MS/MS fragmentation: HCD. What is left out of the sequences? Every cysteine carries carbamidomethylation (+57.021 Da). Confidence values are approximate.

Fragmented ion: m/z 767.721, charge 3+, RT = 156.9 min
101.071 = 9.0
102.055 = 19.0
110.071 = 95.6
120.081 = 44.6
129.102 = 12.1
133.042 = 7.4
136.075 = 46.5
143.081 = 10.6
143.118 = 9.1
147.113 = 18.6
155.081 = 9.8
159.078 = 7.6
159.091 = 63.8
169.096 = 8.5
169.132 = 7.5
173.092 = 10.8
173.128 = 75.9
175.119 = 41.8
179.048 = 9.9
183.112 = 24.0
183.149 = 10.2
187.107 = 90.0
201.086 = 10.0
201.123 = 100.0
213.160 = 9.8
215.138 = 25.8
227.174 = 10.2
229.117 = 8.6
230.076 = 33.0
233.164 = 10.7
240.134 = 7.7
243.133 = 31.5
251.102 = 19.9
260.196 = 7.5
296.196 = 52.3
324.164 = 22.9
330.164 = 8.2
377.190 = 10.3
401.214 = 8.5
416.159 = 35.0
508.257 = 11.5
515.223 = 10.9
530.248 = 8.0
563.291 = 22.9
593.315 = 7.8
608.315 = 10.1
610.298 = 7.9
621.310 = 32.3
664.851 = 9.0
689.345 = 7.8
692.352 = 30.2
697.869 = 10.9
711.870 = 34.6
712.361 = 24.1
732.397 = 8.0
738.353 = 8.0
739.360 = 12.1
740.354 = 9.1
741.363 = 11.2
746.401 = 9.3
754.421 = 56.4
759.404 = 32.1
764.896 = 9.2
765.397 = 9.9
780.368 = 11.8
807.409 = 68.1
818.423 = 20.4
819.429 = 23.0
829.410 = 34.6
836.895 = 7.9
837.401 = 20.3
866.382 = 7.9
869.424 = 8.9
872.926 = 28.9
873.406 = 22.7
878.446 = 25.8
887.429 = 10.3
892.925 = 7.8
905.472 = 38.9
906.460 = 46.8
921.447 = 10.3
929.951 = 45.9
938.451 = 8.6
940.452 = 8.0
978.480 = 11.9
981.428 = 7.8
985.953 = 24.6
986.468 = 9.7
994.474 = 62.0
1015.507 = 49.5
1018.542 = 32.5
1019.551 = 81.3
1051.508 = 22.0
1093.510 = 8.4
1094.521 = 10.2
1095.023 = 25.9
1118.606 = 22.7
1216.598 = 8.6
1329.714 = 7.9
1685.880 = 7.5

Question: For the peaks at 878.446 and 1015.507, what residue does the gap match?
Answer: A difference of 137.061 is observed; it matches histidine (H), residue mass 137.059.

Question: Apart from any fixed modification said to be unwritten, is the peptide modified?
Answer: No, none to report.

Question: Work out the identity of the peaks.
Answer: 102.055 E immonium; 110.071 H immonium; 120.081 F immonium; 143.081 int(AA); 169.096 y2-H2O; 173.092 int(EA-CO); 173.128 a2; 183.112 b2-H2O; 187.107 y2; 201.086 int(EA); 201.123 b2; 215.138 int(LT); 240.134 int(PAA); 243.133 int(IE); 296.196 b3-H2O; 324.164 y3; 330.164 int(SIE); 377.190 y4-H2O; 508.257 y10^2; 563.291 y6; 608.315 y12^2; 621.310 int(PFPAAH); 664.851 y13^2; 712.361 b13^2; 739.360 b14-NH3^2; 764.896 y15^2; 765.397 y15^2 M+1; 807.409 y8; 829.410 y16^2; 872.926 y17^2; 878.446 y9; 921.447 y18-NH3^2; 929.951 y18^2; 985.953 y19-NH3^2; 994.474 y19^2; 1015.507 y10; 1094.521 y21^2; 1095.023 y21^2 M+1

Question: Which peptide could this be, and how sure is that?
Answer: ISIENSEEALTVHAPFPAAHPA [99%]

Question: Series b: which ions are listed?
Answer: b2 and b13.

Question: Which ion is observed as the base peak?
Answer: At m/z 201.123: b2, corresponding to the first 2 residues (IS), charge 1+.

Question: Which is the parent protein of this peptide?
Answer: Adhesion G-protein coupled receptor G1 (ADGRG1, Q9Y653), residues 56 to 77.